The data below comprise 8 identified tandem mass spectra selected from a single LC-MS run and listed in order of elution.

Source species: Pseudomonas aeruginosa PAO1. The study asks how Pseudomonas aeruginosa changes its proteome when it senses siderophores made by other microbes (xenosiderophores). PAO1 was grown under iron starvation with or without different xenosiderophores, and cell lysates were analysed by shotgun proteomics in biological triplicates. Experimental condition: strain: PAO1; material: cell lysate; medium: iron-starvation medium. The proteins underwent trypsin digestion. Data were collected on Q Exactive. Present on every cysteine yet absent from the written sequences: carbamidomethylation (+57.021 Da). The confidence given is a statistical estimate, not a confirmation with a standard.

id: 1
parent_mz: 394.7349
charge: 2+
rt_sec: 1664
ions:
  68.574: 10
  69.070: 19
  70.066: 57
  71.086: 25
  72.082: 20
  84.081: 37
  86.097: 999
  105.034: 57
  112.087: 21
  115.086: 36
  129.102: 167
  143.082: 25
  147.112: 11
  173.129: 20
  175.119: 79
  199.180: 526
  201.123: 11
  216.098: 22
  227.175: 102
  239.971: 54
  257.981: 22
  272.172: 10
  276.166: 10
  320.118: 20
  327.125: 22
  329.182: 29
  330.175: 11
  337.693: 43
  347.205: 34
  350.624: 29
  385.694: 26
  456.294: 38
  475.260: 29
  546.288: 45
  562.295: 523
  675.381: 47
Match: IISQATR
ID confidence: secure
Mods: none
Backbone bonds with an ion: 6 of 6
Taxon: Pseudomonas aeruginosa
Ions assigned: immonium L/I at 86.097, immonium R-NH3 at 112.087, int(IS-CO) at 173.129, y1 at 175.119, a2 at 199.180, int(IS) at 201.123, int(SQ) at 216.098, b2 at 227.175, y2 at 276.166, y6-H2O++ at 329.182, y3-NH3 at 330.175, y3 at 347.205, y4 at 475.260, y5 at 562.295, y6 at 675.381

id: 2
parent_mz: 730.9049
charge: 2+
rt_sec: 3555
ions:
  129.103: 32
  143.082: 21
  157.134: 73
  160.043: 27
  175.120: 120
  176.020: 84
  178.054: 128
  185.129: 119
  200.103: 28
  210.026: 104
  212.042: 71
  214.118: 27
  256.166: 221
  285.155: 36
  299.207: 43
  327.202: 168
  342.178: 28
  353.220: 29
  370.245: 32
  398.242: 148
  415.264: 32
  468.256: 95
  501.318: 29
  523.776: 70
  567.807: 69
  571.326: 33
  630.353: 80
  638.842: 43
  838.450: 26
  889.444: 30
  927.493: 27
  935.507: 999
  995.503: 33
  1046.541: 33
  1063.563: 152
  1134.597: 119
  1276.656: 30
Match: ALAAAQPAHEALAAR
ID confidence: secure
Mods: none
Backbone bonds with an ion: 9 of 14
Taxon: Pseudomonas aeruginosa
Ions assigned: int(AA) at 143.082, a2 at 157.134, y1 at 175.120, b2 at 185.129, int(AQ) at 200.103, int(AAA) at 214.118, b3 at 256.166, a4 at 299.207, b4 at 327.202, int(AAAQ) at 342.178, a5 at 370.245, b5 at 398.242, y9++ at 468.256, y5 at 501.318, y10-NH3++ at 523.776, y11++ at 567.807, y6 at 630.353, y13++ at 638.842, y8 at 838.450, y9 at 935.507, y10-NH3 at 1046.541, y10 at 1063.563, y11 at 1134.597, y13 at 1276.656

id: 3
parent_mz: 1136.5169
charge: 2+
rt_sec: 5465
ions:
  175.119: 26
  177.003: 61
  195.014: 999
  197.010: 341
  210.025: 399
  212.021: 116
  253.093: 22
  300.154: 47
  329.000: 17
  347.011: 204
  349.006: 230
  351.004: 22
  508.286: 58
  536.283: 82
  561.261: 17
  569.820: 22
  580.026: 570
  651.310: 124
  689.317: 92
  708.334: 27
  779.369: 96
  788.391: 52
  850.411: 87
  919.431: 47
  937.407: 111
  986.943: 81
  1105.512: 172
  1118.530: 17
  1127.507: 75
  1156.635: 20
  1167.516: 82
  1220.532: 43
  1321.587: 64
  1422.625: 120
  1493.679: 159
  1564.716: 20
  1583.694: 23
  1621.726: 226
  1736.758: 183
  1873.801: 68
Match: LGEVHDGAATTDWMVQEQER
ID confidence: secure
Mods: none
Backbone bonds with an ion: 15 of 19
Taxon: Pseudomonas aeruginosa
Ions assigned: y1 at 175.119, int(HD) at 253.093, b3 at 300.154, a5 at 508.286, b5 at 536.283, y4 at 561.261, b6 at 651.310, y5 at 689.317, b7 at 708.334, b8 at 779.369, y6 at 788.391, b9 at 850.411, y7 at 919.431, y16++ at 937.407, y17++ at 986.943, y8 at 1105.512, parent-H2O++ at 1127.507, b12 at 1167.516, y9 at 1220.532, y10 at 1321.587, y11 at 1422.625, y12 at 1493.679, y13 at 1564.716, b15 at 1583.694, y14 at 1621.726, y15 at 1736.758, y16 at 1873.801

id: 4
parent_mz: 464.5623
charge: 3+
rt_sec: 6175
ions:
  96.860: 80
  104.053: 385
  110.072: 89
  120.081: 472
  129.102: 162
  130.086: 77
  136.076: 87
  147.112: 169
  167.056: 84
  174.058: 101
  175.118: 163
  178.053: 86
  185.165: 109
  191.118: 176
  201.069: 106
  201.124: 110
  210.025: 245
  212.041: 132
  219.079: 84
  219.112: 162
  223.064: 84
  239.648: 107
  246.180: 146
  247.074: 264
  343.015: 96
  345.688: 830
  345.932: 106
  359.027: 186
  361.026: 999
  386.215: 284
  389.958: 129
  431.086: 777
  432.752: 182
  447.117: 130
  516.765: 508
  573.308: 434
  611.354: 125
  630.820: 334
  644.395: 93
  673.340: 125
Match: MDIGGLDPDRFR
ID confidence: secure
Mods: none
Backbone bonds with an ion: 6 of 11
Taxon: Pseudomonas aeruginosa
Ions assigned: immonium M at 104.053, immonium F at 120.081, y1 at 175.118, a2 at 219.079, y3++ at 239.648, b2 at 247.074, y5++ at 345.688, y9++ at 516.765, y10++ at 573.308, y11++ at 630.820, y5-NH3 at 673.340

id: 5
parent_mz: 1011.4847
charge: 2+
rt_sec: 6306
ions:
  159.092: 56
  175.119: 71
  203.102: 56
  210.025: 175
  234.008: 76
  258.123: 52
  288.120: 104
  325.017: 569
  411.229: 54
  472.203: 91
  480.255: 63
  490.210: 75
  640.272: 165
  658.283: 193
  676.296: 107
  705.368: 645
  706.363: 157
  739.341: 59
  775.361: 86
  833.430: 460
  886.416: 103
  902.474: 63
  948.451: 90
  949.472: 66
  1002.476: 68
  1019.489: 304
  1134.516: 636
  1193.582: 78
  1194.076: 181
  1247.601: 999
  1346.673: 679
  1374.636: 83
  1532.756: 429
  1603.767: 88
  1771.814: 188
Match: TTSEAWVLDADQPQGTFR
ID confidence: secure
Mods: none
Backbone bonds with an ion: 12 of 17
Taxon: Pseudomonas aeruginosa
Ions assigned: immonium W at 159.092, y1 at 175.119, b2 at 203.102, int(AW) at 258.123, int(SEA) at 288.120, b5-H2O at 472.203, y4 at 480.255, b5 at 490.210, b6-H2O at 658.283, b6 at 676.296, y6 at 705.368, b7 at 775.361, y7 at 833.430, y8 at 948.451, parent-H2O++ at 1002.476, y9 at 1019.489, y10 at 1134.516, y11 at 1247.601, y12 at 1346.673, y13 at 1532.756, y14 at 1603.767

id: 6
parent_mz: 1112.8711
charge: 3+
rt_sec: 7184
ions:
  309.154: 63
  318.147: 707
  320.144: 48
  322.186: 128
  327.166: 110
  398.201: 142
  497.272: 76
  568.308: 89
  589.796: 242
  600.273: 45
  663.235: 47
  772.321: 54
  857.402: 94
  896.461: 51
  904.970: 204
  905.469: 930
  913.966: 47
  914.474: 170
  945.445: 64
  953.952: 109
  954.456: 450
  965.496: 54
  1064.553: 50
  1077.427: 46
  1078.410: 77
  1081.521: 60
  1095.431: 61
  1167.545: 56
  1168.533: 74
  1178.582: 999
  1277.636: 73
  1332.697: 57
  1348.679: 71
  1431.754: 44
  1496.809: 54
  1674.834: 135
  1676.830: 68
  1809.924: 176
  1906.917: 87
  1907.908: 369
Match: MNDTSNPYATPASALQPTQAVPPVIGDYDFR
ID confidence: probable
Mods: none
Backbone bonds with an ion: 10 of 30
Taxon: Pseudomonas aeruginosa
Ions assigned: int(QPT-H2O) at 309.154, y2 at 322.186, int(QPT) at 327.166, int(PTQA) at 398.201, int(PTQAV) at 497.272, int(PASALQ) at 568.308, y10++ at 589.796, y4 at 600.273, b6 at 663.235, y6 at 772.321, b10-H2O at 1077.427, b10-NH3 at 1078.410, y9 at 1081.521, b10 at 1095.431, y10 at 1178.582, y11 at 1277.636, y12 at 1348.679, y15 at 1674.834

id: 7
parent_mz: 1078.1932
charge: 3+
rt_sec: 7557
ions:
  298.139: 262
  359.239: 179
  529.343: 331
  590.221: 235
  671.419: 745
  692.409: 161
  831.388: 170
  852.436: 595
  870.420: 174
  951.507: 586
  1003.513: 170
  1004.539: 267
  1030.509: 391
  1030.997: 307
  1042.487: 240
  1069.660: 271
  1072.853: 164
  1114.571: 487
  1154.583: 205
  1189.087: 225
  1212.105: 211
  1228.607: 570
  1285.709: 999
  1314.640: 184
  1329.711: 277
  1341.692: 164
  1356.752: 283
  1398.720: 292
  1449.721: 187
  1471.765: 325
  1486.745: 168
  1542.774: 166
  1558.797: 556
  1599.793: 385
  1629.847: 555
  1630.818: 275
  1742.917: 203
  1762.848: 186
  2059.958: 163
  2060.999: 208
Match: EMGETGLLGATIPEAYGGSGLNYVCYGLIAR
ID confidence: secure
Mods: only the fixed ones
Backbone bonds with an ion: 15 of 30
Taxon: Pseudomonas aeruginosa
Ions assigned: int(PEA) at 298.139, y3 at 359.239, y5 at 529.343, y6 at 692.409, b8 at 831.388, y7 at 852.436, y8 at 951.507, y19++ at 1030.509, b11-H2O at 1042.487, y9 at 1114.571, y10 at 1228.607, y11 at 1341.692, y12 at 1398.720, y28-NH3++ at 1449.721, y29++ at 1486.745, y14 at 1542.774, y15 at 1599.793, y16 at 1762.848, y19 at 2059.958

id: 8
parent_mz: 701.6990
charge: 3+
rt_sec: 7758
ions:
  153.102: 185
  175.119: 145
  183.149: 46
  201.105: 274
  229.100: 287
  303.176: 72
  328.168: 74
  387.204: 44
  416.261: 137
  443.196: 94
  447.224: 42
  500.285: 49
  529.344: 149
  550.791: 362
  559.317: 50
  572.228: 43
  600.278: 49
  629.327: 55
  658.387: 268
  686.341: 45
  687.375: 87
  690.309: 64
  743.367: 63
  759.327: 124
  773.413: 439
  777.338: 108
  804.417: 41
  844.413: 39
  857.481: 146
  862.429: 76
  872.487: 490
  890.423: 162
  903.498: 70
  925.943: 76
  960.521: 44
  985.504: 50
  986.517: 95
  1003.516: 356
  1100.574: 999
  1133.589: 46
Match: FGLEGGESLIPMVDEIIQR
ID confidence: secure
Mods: none
Backbone bonds with an ion: 12 of 18
Taxon: Pseudomonas aeruginosa
Ions assigned: y1 at 175.119, int(PM-CO) at 201.105, int(PM) at 229.100, y2 at 303.176, int(PMV) at 328.168, y3 at 416.261, int(PMVD) at 443.196, b4 at 447.224, y4 at 529.344, y9++ at 550.791, y5 at 658.387, b7 at 690.309, b8-H2O at 759.327, y6 at 773.413, b8 at 777.338, a9 at 862.429, y7 at 872.487, b9 at 890.423, b10-H2O at 985.504, b10 at 1003.516
Apparently also in the isolation window: EQFNVPIAAFEGIQEALAR [z=3] - y5 at 559.317, y6 at 687.375, y8 at 857.481, y10 at 1133.589